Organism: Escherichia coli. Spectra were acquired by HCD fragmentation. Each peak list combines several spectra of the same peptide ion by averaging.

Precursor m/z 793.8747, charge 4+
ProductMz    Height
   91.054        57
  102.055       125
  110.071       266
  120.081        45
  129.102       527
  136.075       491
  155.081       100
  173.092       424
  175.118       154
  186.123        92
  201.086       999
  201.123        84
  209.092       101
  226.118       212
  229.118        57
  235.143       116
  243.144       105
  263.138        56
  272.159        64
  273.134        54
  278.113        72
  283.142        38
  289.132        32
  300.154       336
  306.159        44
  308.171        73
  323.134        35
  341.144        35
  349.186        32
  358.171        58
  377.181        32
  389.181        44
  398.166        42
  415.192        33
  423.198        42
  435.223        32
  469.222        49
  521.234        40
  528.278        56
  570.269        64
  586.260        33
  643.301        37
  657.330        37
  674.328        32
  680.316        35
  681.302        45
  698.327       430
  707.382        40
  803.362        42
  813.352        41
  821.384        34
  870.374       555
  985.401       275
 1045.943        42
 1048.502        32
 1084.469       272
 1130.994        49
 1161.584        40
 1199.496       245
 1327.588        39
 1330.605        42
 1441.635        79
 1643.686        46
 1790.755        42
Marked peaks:
immonium H: 110.071
immonium F: 120.081
immonium Y: 136.075
y1: 175.118
int GK: 186.123
a2: 201.123
b2: 229.118
y2-NH3: 289.132
y2: 306.159
int GLH: 308.171
int YGK: 349.186
int YFS: 398.166
int DGLH: 423.198
y3: 469.222
y4: 570.269
y5-H2O: 680.316
y5-NH3: 681.302
y5: 698.327
y6: 813.352
y7: 870.374
y8: 985.401
y9: 1084.469
y10: 1199.496
Top candidate: LDLYGKVDGLHYFSDNK(+8)DVDGDQTYMR
Posterior probability: 90%
Other candidates: none
Calculated mass: 3171.4699 Da; Matched intensity: 44%; Source protein: Outer membrane porin C (ompC, P06996); Protein positions: 32-58; Protein's organism: Escherichia coli